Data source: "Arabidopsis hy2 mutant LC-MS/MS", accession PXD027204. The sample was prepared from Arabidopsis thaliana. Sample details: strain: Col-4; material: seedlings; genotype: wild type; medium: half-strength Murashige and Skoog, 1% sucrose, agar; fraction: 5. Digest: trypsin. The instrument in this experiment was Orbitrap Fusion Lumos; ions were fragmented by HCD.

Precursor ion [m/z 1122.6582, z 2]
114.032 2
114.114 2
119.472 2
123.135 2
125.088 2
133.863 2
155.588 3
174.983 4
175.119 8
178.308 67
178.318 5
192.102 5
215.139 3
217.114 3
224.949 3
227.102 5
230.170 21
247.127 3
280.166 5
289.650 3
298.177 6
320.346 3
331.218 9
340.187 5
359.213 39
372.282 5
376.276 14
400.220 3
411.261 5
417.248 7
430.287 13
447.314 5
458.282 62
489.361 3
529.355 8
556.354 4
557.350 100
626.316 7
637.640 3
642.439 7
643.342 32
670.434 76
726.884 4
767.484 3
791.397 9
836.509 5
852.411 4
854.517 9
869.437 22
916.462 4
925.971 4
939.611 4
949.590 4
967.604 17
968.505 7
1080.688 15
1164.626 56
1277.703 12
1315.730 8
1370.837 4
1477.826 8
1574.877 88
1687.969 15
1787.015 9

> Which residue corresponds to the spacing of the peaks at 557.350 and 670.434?
Gap 113.084: leucine or isoleucine (L/I), residue mass 113.084.

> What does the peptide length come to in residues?
Residue count: 18.

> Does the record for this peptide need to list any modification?
Yes: a TMT 6/10/11-plex tag on the N-terminus.

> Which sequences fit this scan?
(tmt)-EVVLPSLIPVVPEPELER - 0.99

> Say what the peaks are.
| m/z | ion |
|---|---|
| 175.119 | y1 |
| 227.102 | PE internal |
| 230.170 | tag ion |
| 280.166 | LPS-H2O internal |
| 298.177 | LPS internal |
| 331.218 | a1 |
| 340.187 | PEL internal |
| 359.213 | b1 |
| 400.220 | y3-NH3 |
| 411.261 | LPSL internal |
| 417.248 | y3 |
| 430.287 | a2 |
| 458.282 | b2 |
| 529.355 | a3 |
| 557.350 | b3 |
| 626.316 | y5-NH3 |
| 642.439 | a4 |
| 643.342 | y5 |
| 670.434 | b4 |
| 767.484 | b5 |
| 836.509 | b6-H2O |
| 852.411 | y7-NH3 |
| 854.517 | b6 |
| 869.437 | y7 |
| 939.611 | a7 |
| 949.590 | b7-H2O |
| 967.604 | b7 |
| 968.505 | y8 |
| 1080.688 | b8 |
| 1164.626 | y10 |
| 1277.703 | y11 |
| 1477.826 | y13 |
| 1574.877 | y14 |
| 1687.969 | y15 |

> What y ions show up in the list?
y1, y3, y5, y7, y8, y10, y11, y13, y14 and y15.